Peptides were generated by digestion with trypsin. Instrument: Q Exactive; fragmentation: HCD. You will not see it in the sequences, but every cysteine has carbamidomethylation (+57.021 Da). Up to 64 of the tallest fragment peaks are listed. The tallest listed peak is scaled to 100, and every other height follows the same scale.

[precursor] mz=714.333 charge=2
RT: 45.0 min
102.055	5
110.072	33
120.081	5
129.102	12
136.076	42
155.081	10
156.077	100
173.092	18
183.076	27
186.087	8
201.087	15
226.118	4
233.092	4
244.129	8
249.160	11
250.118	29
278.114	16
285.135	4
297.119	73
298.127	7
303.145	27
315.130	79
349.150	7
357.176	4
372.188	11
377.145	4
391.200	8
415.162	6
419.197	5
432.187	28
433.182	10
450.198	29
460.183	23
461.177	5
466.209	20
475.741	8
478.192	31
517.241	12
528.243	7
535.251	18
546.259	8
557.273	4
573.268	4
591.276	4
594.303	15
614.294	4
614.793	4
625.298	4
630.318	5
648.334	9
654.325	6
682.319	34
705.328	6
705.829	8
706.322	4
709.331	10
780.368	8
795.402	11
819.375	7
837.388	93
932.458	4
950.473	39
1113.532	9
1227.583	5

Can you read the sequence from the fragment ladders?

Precursor: m/z 714.333; charge: 2+; neutral mass: 1426.651 Da.

y ions: C-terminus first, starting mass water plus a proton (19.018):
y1 156.077: +137.059 = H
y2 303.145: +147.068 = F
y3 466.209: +163.064 = Y
y4 594.303: +128.094 = K
y5 709.331: +115.028 = D
y6 780.368: +71.037 = A
y7 837.388: +57.020 = G
y8 950.473: +113.085 = L/I
y9 1113.532: +163.059 = Y
y10 1227.583: +114.051 = N
Gap from the last y ion to MH+: 200.08 = a gap that could be A + E

b series from the N-terminal end, starting value H+ (1.007):
b2 201.087: +200.080 = a gap that could be A + E
b3 315.130: +114.043 = N
b4 478.192: +163.062 = Y
b5 591.276: +113.084 = L/I

Reading, N- to C-terminus: [gap 200.080]NYLGADKYFH (unresolved stretches are given as masses). L = Leu or Ile.

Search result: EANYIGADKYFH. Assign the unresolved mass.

200.080 = EA (calculated 200.080)
Its calculated mass is 1426.652 Da, and the precursor gives 1426.651.

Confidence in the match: secure
Peak annotations: a(1) = 102.055; immonium H = 110.072; immonium F = 120.081; immonium Y = 136.076; y(1) = 156.077; a(2) = 173.092; b(2)-H2O = 183.076; internal-AN = 186.087; b(2) = 201.087; internal-DK = 244.129; internal-NY-CO = 250.118; internal-NY = 278.114; y(2)-H2O = 285.135; b(3)-H2O = 297.119; y(2) = 303.145; b(3) = 315.130; internal-ANY = 349.150; internal-IGAD = 357.176; internal-GADK = 372.188; internal-NYI = 391.200; y(7)++ = 419.197; a(4) = 450.198; b(4)-H2O = 460.183; y(3) = 466.209; y(8)++ = 475.741; b(4) = 478.192; y(9)++ = 557.273; b(5)-H2O = 573.268; b(5) = 591.276; y(4) = 594.303; y(10)++ = 614.294; y(10)++ iso1 = 614.793; precursor-H2O++ = 705.328; precursor-H2O++ iso1 = 705.829; y(5) = 709.331; y(6) = 780.368; y(7)-H2O = 819.375; y(7) = 837.388; y(8)-H2O = 932.458; y(8) = 950.473; y(9) = 1113.532; y(10) = 1227.583